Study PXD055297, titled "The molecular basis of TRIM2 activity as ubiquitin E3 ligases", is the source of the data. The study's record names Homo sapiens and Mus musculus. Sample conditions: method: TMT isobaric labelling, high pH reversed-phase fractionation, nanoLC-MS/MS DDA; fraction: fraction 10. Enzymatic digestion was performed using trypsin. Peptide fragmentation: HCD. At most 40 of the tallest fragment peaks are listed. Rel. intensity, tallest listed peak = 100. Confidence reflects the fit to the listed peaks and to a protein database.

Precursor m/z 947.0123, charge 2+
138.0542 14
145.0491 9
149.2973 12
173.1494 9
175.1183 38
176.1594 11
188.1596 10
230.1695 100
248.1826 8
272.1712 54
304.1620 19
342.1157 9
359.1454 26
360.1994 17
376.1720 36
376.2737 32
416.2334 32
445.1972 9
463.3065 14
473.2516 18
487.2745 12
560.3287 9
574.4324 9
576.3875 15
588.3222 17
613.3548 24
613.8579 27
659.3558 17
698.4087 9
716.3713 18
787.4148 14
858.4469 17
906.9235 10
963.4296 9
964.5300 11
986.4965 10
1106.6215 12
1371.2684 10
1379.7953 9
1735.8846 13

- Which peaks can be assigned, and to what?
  [(230.1695, "intact tag"), (376.2737, "y1+"), (416.2334, "b2+"), (463.3065, "y2+"), (487.2745, "b3+"), (576.3875, "y3+"), (588.3222, "b4+"), (659.3558, "b5+"), (716.3713, "b6+"), (787.4148, "b7+"), (858.4469, "b8+"), (964.5300, "y7+"), (986.4965, "b10+"), (1106.6215, "y9+")]

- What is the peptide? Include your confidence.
  [TMT6plex]-ADATAGAAAGAMELSK[TMT6plex]
Probability correct: 99%
Alternative assignments: none

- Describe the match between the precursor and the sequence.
  Compared with the calculated m/z (947.0112), the error amounts to +1.1 ppm.